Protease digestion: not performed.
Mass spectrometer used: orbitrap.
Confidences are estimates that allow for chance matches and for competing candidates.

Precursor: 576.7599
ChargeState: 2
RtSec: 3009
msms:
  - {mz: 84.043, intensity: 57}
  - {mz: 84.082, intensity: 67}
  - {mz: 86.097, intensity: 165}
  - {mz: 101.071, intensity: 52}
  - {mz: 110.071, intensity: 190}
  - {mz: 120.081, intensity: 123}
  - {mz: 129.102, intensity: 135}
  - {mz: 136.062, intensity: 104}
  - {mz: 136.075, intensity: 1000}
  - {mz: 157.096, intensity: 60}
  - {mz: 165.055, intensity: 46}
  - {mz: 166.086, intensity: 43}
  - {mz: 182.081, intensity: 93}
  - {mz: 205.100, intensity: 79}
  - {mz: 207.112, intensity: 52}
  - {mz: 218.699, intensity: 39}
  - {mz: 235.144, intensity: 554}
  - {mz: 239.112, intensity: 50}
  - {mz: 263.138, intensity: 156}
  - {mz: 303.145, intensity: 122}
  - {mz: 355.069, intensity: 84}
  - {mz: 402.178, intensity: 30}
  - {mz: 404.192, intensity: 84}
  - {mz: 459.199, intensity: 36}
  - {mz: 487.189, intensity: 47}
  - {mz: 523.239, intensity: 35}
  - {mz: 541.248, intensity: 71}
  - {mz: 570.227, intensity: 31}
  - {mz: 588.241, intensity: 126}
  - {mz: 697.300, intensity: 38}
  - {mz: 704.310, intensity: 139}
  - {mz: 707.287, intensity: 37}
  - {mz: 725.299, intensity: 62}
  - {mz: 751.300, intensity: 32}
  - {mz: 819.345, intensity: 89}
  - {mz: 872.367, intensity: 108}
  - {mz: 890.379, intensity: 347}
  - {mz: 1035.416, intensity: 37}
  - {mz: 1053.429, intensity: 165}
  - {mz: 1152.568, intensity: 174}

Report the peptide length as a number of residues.
A total of 9 residues.

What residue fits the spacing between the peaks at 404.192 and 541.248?
Taking the difference yields 137.056, in agreement with histidine (H), residue mass 137.059.

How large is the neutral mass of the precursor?
From (m/z − 1.00728) × 2 we get 1151.505 Da.

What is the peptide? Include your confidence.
{"VYADYHTHF": "99%"}

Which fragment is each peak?
136.075: imm(Y), 235.144: a2, 890.379: y7, 110.071: imm(H), 1053.429: y8, 263.138: b2, 704.310: y5, 120.081: imm(F), 303.145: y2, 872.367: y7-H2O, 819.345: y6, 404.192: y3, 541.248: y4, 239.112: internal HT, 487.189: internal ADYH, 166.086: y1, 1035.416: y8-H2O, 523.239: y4-H2O, 402.178: internal YHT

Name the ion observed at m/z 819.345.
The peak at m/z 819.345 comes from y6, that is, the last 6 residues (DYHTHF), charge 1+.

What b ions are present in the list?
b2.

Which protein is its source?
NPC intracellular cholesterol transporter 1 (NPC1, O15118), residues 505 to 513.

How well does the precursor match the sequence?
The mass error is +1.4 ppm, as the calculated m/z is 576.7591.